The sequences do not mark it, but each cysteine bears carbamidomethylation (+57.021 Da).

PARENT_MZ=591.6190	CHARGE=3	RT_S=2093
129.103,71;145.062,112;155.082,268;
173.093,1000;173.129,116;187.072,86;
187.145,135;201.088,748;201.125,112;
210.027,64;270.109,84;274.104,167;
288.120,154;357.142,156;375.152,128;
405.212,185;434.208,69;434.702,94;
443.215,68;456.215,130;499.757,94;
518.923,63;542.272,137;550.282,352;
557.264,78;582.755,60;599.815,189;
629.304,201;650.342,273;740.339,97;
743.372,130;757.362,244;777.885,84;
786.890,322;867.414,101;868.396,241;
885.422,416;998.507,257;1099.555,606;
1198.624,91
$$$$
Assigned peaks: 129.103 (y1-H2O), 145.062 (int(SG)), 173.093 (a2), 173.129 (int(TV-CO)), 187.072 (int(GE)), 201.088 (b2), 201.125 (int(TV)), 270.109 (b3-H2O), 274.104 (int(ESG)), 288.120 (b3), 375.152 (int(SGET)), 405.212 (y5), 434.208 (y9-H2O²⁺), 434.702 (y9-NH3²⁺), 443.215 (y9²⁺), 499.757 (y10²⁺), 542.272 (y6), 550.282 (y11²⁺), 599.815 (y12²⁺), 629.304 (y7), 650.342 (y13²⁺), 740.339 (y8-NH3), 743.372 (y15²⁺), 757.362 (y8), 777.885 (y16-H2O²⁺), 786.890 (y16²⁺), 867.414 (y9-H2O), 868.396 (y9-NH3), 885.422 (y9), 998.507 (y10), 1099.555 (y11), 1198.624 (y12)
Top candidate: AESGETVTIQQSHGGSGK
Posterior probability: 99%
Mass error: +0.8 ppm
Cleavages seen: 11 of 17
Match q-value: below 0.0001
Residues whose order the peaks leave open: A1-E2, G4-E5, G14-K18

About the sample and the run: Proteins were proteolysed with trypsin. The peptides were measured on Q Exactive.